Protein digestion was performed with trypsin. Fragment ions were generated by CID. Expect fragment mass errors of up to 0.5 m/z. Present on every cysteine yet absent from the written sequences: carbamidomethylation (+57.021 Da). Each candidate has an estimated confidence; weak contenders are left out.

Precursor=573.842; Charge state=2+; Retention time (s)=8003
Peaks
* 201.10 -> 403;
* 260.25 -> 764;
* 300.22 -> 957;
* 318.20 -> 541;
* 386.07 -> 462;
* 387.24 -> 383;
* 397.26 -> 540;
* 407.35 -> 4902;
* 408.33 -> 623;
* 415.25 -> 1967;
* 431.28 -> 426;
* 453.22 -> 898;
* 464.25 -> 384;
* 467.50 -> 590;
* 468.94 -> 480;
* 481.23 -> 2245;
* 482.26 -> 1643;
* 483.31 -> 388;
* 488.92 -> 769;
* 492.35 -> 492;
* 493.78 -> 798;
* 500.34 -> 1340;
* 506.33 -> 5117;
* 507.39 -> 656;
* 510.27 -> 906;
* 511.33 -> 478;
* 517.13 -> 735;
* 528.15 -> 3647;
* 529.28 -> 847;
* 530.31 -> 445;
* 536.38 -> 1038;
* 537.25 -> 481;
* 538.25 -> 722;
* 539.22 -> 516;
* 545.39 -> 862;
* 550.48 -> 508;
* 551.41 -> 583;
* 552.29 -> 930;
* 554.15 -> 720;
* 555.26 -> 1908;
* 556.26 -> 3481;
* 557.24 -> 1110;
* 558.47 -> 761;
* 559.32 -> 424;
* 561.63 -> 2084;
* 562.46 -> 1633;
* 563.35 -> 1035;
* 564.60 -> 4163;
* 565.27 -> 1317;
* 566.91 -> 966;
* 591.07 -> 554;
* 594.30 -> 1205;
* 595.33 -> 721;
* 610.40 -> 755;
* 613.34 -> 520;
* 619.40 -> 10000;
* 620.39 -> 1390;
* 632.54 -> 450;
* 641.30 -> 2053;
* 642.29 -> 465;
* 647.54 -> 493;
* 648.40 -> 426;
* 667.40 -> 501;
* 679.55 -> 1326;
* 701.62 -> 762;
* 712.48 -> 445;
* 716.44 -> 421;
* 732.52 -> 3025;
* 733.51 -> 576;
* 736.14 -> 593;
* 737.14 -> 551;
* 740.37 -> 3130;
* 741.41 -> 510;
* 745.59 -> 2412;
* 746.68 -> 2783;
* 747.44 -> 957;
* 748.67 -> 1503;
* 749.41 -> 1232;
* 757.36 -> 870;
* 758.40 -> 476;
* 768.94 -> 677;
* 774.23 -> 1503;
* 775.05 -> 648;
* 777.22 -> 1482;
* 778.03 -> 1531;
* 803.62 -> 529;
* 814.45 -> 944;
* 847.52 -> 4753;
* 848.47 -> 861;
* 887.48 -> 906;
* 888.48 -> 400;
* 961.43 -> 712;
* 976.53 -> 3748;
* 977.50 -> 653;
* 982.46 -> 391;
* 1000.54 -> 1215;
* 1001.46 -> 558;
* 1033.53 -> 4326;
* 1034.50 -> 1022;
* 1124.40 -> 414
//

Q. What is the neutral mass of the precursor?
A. Mass (neutral) 1145.669 Da, computed as (m/z − 1.00728) × 2.

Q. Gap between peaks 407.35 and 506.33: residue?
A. A difference of 98.98 is observed; it matches valine (V), residue mass 99.07.

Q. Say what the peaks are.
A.
260.25	y2+ +LK
407.35	y3+ +F
506.33	y4+ +V
619.40	y5+ +I
732.52	y6+ +I
847.52	y7+ +D
976.53	y8+ +E
1033.53	y9+ +G
300.22	b3+ +LGE
415.25	b4+ +D
528.15	b5+ +I
641.30	b6+ +I
740.37	b7+ +V
887.48	b8+ +F
1000.54	b9+ +L
510.27	b5-H2O+
982.46	b9-H2O+
613.34	a6+
564.60	p-H2O++
408.33	y3+ iso1
507.39	y4+ iso1
529.28	b5+ iso1
620.39	y5+ iso1
642.29	b6+ iso1
733.51	y6+ iso1
741.41	b7+ iso1
848.47	y7+ iso1
888.48	b8+ iso1
977.50	y8+ iso1
1001.46	b9+ iso1
1034.50	y9+ iso1

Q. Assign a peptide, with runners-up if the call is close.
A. LGEDIIVFLK
How sure: 99%

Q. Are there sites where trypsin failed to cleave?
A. There are none.